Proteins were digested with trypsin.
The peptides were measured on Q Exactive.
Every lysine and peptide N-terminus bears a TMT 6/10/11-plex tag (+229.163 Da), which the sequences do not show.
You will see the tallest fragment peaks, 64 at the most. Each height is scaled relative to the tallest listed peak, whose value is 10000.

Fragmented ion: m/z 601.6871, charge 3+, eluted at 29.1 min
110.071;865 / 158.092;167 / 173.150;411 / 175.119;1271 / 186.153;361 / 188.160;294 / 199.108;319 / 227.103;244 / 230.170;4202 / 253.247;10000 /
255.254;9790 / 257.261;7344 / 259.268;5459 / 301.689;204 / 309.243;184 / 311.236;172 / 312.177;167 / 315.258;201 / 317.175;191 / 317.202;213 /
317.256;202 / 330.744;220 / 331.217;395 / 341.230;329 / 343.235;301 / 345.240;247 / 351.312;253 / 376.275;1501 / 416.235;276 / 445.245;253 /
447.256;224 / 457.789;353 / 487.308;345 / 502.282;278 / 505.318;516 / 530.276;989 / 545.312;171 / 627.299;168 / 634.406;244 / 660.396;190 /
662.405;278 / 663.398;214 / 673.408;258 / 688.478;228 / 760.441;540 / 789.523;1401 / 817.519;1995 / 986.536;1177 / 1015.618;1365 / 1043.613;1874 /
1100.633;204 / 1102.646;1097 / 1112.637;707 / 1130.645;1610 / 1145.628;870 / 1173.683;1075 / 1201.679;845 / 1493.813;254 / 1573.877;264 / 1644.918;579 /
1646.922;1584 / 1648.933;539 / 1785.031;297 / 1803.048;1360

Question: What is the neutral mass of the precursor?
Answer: It comes to 1802.039 Da, via (m/z − 1.00728) × 3.

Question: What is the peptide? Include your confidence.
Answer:
1) TKEPESAPEK - high

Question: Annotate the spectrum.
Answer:
ion	m/z
tag ion	230.17
y3²⁺	301.69
b1	331.22
y1	376.28
y6²⁺	445.25
b4²⁺	457.79
y2-H2O	487.31
y2	505.32
y4	673.41
b2	688.48
y5	760.44
a3	789.52
b3	817.52
y7	986.54
a5	1015.62
b5	1043.61
a6	1102.65
b6-H2O	1112.64
b6	1130.65
a7	1173.68
b7	1201.68
parent	1803.05

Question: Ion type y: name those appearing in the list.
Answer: y1, y2, y3, y4, y5, y6 and y7.